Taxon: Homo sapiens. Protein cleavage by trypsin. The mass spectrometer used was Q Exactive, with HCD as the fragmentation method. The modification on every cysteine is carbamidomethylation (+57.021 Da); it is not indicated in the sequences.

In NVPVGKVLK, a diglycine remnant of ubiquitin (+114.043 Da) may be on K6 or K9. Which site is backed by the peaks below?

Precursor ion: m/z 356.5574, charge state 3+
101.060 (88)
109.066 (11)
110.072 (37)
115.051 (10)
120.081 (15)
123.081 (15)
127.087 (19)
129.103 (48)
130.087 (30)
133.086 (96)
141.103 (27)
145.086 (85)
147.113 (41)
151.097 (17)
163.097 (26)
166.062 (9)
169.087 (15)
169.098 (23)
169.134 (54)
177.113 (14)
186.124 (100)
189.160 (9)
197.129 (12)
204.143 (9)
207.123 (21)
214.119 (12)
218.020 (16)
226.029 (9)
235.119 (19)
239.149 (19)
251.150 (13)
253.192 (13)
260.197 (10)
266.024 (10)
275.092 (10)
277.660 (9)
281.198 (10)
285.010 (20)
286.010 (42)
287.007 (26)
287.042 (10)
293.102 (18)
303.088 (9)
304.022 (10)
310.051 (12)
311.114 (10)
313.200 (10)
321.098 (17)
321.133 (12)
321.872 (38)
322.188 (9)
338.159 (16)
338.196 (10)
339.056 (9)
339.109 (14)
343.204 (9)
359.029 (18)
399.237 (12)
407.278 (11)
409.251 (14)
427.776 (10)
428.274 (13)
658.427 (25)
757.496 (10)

Modification site K6, peptide NVPVGK(gg)VLK. It is K6, and not K9, that fits y1 at 147.113 and y2 at 260.197.

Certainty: secure
Assignments:
147.113 → y1
260.197 → y2
658.427 → y5
757.496 → y6
427.776 → y7 2+
214.119 → b2
129.103 → y1-H2O
130.087 → y1-NH3
186.124 → a2